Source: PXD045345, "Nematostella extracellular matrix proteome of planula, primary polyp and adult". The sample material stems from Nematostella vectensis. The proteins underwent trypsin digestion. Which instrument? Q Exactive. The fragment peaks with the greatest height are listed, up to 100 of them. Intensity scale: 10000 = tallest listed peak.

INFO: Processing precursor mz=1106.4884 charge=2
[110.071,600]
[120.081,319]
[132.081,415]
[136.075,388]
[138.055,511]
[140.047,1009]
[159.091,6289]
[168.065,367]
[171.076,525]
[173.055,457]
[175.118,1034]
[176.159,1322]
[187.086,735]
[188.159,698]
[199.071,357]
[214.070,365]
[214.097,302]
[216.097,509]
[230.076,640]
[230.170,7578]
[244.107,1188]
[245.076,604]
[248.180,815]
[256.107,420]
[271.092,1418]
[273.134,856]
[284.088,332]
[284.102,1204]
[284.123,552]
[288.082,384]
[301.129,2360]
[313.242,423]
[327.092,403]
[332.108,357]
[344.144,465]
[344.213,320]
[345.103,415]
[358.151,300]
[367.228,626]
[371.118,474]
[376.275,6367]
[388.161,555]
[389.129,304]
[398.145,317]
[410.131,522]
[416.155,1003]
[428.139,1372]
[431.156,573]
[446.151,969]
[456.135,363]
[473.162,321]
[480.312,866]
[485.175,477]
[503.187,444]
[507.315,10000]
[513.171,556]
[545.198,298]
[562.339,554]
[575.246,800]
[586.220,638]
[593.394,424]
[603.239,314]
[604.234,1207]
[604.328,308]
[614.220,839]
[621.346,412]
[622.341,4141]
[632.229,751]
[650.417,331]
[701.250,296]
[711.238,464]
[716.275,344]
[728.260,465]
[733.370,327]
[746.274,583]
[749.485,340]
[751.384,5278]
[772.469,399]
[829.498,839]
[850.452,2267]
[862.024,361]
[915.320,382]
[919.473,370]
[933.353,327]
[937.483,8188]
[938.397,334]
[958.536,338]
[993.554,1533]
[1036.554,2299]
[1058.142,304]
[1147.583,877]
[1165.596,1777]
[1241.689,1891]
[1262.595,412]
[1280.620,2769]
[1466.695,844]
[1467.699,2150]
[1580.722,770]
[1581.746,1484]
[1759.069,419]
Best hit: TDDGGWNWDEVSVEDMK[+229.1629] (secure, 99%)
Molecular formula: C92[13C]4H139N22[15N]O35S
Theoretical neutral mass: 2210.9629 Da
Explained intensity: 68%
Backbone bonds with an ion: 14 of 16
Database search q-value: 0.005
Protein's organism: Nematostella vectensis
Matched peaks: y1 376.28, y2 507.32, y3 622.34, y4 751.38, y5 850.45, y6 937.48, y7 1036.55, y8 1165.60, y9 1280.62, y10 1466.70, b3 332.11, b4 389.13, b5 446.15, b6 632.23, b7 746.27, y3-H2O 604.33, y4-H2O 733.37, y6-H2O 919.47, y8-H2O 1147.58, b2-H2O 199.07, b4-H2O 371.12, b5-H2O 428.14, b6-H2O 614.22, b7-H2O 728.26, b8-NH3 915.32, a6 604.23, int DG 173.06, int DGG 230.08, int GW 244.11, int DE 245.08, int WN-CO 273.13, int DDG 288.08, int WN 301.13, int DEV 344.14, int DDGG 345.10, int GWN 358.15, int NWD 416.16, int WDE 431.16, int NWDE 545.20, imm. W 159.09, intact tag 230.17